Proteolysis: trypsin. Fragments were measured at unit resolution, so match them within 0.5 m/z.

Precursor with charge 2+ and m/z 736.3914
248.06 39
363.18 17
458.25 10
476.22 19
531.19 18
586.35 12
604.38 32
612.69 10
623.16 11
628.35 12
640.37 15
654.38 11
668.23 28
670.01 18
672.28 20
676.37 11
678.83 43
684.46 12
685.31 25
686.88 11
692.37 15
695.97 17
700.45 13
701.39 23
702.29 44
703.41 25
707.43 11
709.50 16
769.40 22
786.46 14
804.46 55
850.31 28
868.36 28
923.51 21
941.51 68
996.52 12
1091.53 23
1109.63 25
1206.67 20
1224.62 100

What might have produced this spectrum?
DTSNLHTVKIDTK, 99%

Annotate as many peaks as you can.
y2 248.06
y3 363.18
y4-H2O 458.25
y4 476.22
b5 531.19
y5-H2O 586.35
y5 604.38
y11^2 628.35
b6 668.23
y12-H2O^2 670.01
y12^2 678.83
y6 703.41
b7 769.40
y7-H2O 786.46
y7 804.46
b8-H2O 850.31
b8 868.36
y8-H2O 923.51
y8 941.51
b9 996.52
b10-H2O 1091.53
b10 1109.63
b11-H2O 1206.67
b11 1224.62

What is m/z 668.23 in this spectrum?
Peak m/z 668.23 -> b6: the first 6 residues (DTSNLH), charge 1+.

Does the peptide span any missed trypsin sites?
Cleavage did not occur after K9; the total is 1.